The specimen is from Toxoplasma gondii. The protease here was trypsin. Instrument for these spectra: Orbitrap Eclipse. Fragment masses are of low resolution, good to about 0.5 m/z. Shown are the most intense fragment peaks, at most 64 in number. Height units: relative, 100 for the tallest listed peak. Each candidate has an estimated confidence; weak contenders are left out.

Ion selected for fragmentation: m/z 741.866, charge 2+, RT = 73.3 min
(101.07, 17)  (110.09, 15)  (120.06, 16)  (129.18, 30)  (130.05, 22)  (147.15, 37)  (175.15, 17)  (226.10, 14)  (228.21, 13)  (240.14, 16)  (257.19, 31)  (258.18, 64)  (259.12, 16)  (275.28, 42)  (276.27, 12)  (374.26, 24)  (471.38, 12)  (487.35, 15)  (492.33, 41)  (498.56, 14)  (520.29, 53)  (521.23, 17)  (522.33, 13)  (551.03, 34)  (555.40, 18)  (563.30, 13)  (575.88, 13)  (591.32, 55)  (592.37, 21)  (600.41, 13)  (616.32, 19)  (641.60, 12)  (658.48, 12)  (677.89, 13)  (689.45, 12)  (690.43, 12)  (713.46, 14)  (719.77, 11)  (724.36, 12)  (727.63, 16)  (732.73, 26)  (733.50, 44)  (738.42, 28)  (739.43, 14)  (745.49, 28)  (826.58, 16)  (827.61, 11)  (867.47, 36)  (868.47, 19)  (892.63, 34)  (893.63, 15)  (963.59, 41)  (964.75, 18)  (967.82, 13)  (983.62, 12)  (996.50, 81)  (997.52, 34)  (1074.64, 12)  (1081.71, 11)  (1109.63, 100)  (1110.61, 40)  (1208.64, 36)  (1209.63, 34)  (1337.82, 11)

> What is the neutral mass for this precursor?
1481.717 Da, found by subtracting 1.00728 from the m/z and multiplying the difference by 2.

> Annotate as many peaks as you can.
imm. H 110.09
imm. F 120.06
y1-H2O 129.18
y1 147.15
a3 240.14
y2-H2O 257.19
y2-NH3 258.18
y2 275.28
y3 374.26
y4 487.35
a5 492.33
b5 520.29
b5 13C 521.23
y9++ 551.03
b10++ 555.40
a6 563.30
b6 591.32
b6 13C 592.37
y5 616.32
b7 738.42
b7 13C 739.43
y6 745.49
b8 867.47
b8 13C 868.47
y7 892.63
y7 13C 893.63
y8 963.59
y8 13C 964.75
b9 996.50
b9 13C 997.52
b10 1109.63
b10 13C 1110.61
b11 1208.64
b11 13C 1209.63

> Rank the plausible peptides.
[Gln->pyro-Glu]-QGVDHAFEELVQK
P(correct): 99%
Alternatives: none in contention

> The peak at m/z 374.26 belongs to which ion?
m/z 374.26 is identified as y3, representing the last 3 residues (VQK), charge 1+.

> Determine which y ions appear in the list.
y1, y2, y3, y4, y5, y6, y7, y8 and y9.